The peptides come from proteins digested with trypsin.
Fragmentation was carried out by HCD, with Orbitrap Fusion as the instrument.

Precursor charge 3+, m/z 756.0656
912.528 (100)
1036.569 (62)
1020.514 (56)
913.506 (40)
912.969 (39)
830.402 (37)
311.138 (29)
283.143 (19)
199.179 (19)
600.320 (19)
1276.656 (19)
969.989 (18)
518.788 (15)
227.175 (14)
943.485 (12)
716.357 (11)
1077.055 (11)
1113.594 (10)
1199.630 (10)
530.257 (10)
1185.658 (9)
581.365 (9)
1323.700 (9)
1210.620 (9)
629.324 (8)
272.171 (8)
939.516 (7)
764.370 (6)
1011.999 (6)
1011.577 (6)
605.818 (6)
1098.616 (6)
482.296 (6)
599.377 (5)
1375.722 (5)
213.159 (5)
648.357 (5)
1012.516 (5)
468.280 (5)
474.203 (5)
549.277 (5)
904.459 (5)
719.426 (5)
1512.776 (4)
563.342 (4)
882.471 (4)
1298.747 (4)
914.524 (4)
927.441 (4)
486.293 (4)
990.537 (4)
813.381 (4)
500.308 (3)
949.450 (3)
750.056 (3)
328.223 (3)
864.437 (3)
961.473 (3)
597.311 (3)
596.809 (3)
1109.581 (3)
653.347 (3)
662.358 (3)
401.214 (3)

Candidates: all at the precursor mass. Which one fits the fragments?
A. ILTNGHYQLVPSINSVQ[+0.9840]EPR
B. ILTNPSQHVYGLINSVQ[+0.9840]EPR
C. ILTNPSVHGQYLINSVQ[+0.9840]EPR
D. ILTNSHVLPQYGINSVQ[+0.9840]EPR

Answer: B
Matched b and y ions: 15 for A, 23 for B, 18 for C and 15 for D.

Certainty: 99%
Annotation:
mz,ion
272.171,y2
401.214,y3
530.257,y4
629.324,y5
716.357,y6
830.402,y7
943.485,y8
1113.594,y10
1276.656,y11
1375.722,y12
1512.776,y13
864.437,y15++
912.969,y16++
969.989,y17++
1020.514,y18++
1077.055,y19++
227.175,b2
328.223,b3
990.537,b9
1210.620,b11
605.818,b11++
1323.700,b12
662.358,b12++
813.381,y7-NH3
904.459,y16-NH3++
961.473,y17-NH3++
1011.999,y18-NH3++
596.809,b11-H2O++
653.347,b12-H2O++
199.179,a2
750.056,precursor-H2O+++
549.277,PSQHV internal
597.311,b11-H2O++ isotope